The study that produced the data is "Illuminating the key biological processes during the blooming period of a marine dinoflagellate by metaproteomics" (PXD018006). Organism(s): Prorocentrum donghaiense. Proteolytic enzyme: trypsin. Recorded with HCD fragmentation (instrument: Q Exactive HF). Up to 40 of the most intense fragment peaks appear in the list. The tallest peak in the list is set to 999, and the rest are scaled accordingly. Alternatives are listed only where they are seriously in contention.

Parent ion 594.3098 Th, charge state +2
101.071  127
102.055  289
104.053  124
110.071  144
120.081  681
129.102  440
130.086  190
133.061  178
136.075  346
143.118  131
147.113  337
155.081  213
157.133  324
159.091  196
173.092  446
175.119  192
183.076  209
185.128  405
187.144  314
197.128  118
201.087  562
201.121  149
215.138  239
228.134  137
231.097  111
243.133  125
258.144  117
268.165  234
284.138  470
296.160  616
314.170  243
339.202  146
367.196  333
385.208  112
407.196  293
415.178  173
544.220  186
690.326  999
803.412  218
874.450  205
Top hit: EALALPWMEK
Certainty: 99%
Modified residues: none
Molecular formula: C55H86N12O15S
Calculated mass: 1186.6056 Da
Intensity explained: 68%
Observed mass: 1186.605 Da
Order not fixed by the main ion series: E1-A2, P6-W7, M8-E9
Assigned peaks: y(1) at 147.113 | y(3) at 407.196 | y(5) at 690.326 | y(6) at 803.412 | y(7) at 874.450 | b(2) at 201.087 | b(3) at 314.170 | b(4) at 385.208 | y(1)-H2O at 129.102 | y(1)-NH3 at 130.086 | y(2)-H2O at 258.144 | b(2)-H2O at 183.076 | b(3)-H2O at 296.160 | b(4)-H2O at 367.196 | a(1) at 102.055 | a(2) at 173.092 | internal AL-CO at 157.133 | internal AL at 185.128 | internal PW at 284.138 | internal PWM at 415.178 | internal PWME at 544.220 | M immonium at 104.053 | W immonium at 159.091